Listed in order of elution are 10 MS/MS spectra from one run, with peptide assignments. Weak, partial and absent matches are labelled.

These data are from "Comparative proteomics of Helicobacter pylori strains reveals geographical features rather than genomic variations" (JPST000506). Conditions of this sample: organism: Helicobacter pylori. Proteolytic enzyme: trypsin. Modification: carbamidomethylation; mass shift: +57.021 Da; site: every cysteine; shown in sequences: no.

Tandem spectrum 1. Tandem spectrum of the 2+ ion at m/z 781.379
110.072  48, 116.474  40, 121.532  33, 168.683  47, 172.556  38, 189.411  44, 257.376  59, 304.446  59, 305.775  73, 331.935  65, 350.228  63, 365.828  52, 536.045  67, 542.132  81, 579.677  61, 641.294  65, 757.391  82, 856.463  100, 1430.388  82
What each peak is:
y6	757.391
y7	856.463
Top candidate: SSTNSTQVYQVGYK
Assignment confidence: 60%
Could also be: none of these (confidence 40%)
Observed mass: 1560.743 Da

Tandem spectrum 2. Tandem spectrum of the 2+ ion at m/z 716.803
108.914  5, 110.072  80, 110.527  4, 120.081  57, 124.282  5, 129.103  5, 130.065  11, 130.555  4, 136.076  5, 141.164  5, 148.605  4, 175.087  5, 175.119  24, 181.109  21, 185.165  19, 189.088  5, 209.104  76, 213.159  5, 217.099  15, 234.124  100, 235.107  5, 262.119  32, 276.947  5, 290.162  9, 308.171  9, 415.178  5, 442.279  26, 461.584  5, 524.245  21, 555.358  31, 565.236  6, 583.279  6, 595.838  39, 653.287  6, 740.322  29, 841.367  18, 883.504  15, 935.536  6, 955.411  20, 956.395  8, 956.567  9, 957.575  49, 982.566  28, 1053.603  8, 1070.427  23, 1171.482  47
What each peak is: none made
Top candidate: unassigned
Observed mass: 1431.591 Da

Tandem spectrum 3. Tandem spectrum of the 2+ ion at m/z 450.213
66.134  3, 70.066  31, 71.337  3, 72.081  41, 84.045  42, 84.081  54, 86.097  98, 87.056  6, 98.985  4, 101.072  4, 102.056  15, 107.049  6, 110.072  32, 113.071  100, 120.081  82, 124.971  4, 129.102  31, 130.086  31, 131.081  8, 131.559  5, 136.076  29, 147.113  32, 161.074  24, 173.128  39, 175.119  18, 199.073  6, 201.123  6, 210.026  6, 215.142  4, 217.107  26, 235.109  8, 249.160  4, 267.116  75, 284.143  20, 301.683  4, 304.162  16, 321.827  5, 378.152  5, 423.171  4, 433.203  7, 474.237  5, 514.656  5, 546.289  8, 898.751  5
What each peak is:
y1	175.119
y2	304.162
y3	433.203
y4	546.289
b2-H2O	199.073
E-H2O immonium	84.045
L/I immonium	86.097
E immonium	102.056
H immonium	110.072
Top candidate: TDHLEER
Assignment confidence: 75%
Could also be: none of these (confidence 25%)
Observed mass: 898.411 Da

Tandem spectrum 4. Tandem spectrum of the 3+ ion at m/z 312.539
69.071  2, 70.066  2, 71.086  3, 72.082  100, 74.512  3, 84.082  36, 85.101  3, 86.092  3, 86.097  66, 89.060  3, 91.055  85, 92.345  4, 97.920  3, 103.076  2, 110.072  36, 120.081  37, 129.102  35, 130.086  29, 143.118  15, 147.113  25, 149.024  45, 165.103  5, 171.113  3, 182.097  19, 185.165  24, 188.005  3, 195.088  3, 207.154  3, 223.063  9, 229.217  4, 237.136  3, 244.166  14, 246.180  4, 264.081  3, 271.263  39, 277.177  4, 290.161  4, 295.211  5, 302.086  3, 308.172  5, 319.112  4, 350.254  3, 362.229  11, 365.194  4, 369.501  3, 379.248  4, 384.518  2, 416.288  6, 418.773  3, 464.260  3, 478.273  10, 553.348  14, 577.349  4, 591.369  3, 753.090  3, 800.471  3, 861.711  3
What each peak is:
y1	147.113
y2	246.180
y4	416.288
y5	553.348
y5++	277.177
y7++	362.229
y8++	418.773
b6	577.349
y1-H2O	129.102
y1-NH3	130.086
a2	185.165
internal LG-CO	143.118
internal LG	171.113
internal HG	195.088
internal GLH	308.172
internal GLHG	365.194
V immonium	72.082
K-NH3 immonium	84.082
L/I immonium	86.097
H immonium	110.072
Top candidate: VLGLHGIVK
Assignment confidence: 95%
Observed mass: 934.595 Da | Order not shown by the fragments: G3-L4

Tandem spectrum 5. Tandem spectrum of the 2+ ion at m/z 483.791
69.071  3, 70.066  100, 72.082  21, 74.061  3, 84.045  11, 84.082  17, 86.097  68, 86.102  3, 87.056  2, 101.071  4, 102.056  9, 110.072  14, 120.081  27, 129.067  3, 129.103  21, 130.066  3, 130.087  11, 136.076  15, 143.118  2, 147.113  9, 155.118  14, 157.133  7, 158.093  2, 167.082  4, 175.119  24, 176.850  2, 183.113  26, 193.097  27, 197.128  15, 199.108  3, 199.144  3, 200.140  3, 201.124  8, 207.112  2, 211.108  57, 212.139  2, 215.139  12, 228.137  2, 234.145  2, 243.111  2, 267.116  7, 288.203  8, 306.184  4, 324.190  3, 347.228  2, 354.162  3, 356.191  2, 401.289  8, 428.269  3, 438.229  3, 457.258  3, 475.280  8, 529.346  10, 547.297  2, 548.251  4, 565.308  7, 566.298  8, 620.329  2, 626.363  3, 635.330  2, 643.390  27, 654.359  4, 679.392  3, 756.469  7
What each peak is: none made
Top candidate: not identified
Observed mass: 965.567 Da

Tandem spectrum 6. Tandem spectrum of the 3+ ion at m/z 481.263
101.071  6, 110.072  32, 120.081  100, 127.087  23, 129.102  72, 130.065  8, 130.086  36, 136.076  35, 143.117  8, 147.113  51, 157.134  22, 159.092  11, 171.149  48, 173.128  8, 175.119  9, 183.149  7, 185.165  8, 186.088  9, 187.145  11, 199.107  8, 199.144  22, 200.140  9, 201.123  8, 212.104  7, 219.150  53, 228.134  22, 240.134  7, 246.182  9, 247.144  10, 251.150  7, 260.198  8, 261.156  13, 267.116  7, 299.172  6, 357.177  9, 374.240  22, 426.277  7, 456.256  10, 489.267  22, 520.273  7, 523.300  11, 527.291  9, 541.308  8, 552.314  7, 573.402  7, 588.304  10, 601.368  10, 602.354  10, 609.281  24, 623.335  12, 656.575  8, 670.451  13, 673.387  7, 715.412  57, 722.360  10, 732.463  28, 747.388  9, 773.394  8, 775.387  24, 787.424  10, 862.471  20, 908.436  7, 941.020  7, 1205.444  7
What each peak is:
y1	147.113
y2	246.182
y4	489.267
y5	602.354
y6	673.387
y7	787.424
b4	456.256
b5	527.291
y1-H2O	129.102
y1-NH3	130.086
a2	157.134
Q immonium	101.071
Top candidate: AIRDAQNALNEVK
Assignment confidence: 99%
Observed mass: 1440.767 Da | Order not shown by the fragments: A1-D4, N10-E11

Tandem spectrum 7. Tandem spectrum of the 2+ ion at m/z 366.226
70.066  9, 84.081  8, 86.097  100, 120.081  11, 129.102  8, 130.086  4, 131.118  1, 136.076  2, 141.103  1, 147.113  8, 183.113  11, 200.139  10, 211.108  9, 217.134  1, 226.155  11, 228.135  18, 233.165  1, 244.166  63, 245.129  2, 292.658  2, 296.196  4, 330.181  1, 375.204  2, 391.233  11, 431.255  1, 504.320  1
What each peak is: none made
Top candidate: unassigned
Observed mass: 730.437 Da

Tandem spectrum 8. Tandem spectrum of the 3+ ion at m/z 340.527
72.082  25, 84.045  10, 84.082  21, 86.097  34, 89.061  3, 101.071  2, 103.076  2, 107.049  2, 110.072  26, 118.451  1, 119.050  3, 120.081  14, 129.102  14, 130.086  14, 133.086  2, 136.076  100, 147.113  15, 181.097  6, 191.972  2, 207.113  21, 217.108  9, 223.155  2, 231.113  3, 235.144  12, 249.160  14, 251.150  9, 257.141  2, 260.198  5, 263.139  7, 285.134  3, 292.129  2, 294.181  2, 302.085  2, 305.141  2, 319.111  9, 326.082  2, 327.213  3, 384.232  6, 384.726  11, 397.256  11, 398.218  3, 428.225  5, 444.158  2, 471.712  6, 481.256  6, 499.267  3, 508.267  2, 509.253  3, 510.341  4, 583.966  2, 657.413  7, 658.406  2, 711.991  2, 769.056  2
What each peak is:
y1	147.113
y2	260.198
y3	397.256
y4	510.341
y5	657.413
y1-H2O	129.102
y1-NH3	130.086
y6-NH3++	384.726
a2	207.113
internal IH-CO	223.155
internal IH	251.150
internal YQ	292.129
internal FIH	398.218
Q-NH3 immonium	84.045
K-NH3 immonium	84.082
L/I immonium	86.097
Q immonium	101.071
H immonium	110.072
F immonium	120.081
Y immonium	136.076
Top candidate: AYQFIHLK
Assignment confidence: 90%
Observed mass: 1018.559 Da | Order not shown by the fragments: A1-Q3

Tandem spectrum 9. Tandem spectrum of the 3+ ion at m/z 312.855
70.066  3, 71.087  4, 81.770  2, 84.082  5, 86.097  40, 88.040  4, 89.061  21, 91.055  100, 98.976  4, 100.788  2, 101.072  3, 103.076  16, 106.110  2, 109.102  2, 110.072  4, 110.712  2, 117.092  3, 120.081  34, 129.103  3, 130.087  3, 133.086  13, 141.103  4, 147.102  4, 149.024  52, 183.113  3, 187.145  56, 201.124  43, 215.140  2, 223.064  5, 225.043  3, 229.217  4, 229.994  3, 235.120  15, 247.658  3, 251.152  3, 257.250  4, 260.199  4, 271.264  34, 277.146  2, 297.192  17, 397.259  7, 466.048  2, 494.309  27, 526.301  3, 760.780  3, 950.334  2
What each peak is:
y2	260.199
y3	397.259
y4	526.301
b2	201.124
y1-H2O	129.103
y1-NH3	130.087
b2-H2O	183.113
P immonium	70.066
K-NH3 immonium	84.082
L/I immonium	86.097
H immonium	110.072
Top candidate: SIPLEHLK
Assignment confidence: 65%
Could also be: none of these (confidence 35%)
Observed mass: 935.543 Da

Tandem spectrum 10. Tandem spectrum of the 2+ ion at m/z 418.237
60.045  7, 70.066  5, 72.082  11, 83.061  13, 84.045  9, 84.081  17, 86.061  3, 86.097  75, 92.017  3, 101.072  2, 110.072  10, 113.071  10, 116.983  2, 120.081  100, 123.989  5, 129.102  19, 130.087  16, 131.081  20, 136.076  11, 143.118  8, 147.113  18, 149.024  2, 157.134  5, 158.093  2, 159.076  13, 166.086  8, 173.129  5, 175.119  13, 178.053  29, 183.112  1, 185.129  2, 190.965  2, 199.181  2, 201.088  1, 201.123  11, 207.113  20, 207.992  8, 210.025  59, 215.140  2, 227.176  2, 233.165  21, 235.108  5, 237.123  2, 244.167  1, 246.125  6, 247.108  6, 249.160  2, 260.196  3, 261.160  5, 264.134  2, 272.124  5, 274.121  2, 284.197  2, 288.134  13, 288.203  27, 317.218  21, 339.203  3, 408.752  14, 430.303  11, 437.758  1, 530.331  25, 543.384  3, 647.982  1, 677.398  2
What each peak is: none made
Top candidate: none found
Observed mass: 834.459 Da